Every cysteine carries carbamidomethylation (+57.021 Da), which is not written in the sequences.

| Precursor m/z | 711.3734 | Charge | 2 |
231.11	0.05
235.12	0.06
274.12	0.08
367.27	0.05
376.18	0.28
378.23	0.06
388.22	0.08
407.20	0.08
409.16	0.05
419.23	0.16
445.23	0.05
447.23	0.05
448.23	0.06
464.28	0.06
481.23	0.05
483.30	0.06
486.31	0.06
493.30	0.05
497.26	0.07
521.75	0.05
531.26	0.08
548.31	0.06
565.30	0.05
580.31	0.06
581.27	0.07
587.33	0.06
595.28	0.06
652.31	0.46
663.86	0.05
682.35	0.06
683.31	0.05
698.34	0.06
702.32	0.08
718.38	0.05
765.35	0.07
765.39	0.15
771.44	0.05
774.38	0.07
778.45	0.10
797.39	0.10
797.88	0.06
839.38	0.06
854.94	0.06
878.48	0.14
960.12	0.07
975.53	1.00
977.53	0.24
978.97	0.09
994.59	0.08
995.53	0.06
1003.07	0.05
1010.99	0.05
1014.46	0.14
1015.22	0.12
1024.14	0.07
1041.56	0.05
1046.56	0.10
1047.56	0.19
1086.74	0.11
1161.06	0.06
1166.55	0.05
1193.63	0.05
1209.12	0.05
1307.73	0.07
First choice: DLFAPLIADYQR (99%)
Modifications: none; Formula: C66H100N16O19; Precursor mass error: -2.0 ppm; Explained intensity: 40%; Backbone bonds with an ion: 7 of 11; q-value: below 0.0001; Species: Caulobacter vibrioides; Order taken from the database: D1-L2, D9-R12
Explained peaks: 376.18 = b_3 | 419.23 = a_4 | 447.23 = b_4 | 448.23 = y_3-H2O | 581.27 = y_4 | 652.31 = y_5 | 765.39 = y_6 | 878.48 = y_7 | 975.53 = y_8 | 1046.56 = y_9 | 1193.63 = y_10

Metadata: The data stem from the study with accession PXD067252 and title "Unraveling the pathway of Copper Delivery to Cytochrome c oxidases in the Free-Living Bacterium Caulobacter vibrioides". This sample is of Caulobacter vibrioides NA1000 origin. Sample conditions: strain: NA1000; material: whole cells. The proteins were cleaved with trypsin. The instrument was timsTOF Pro.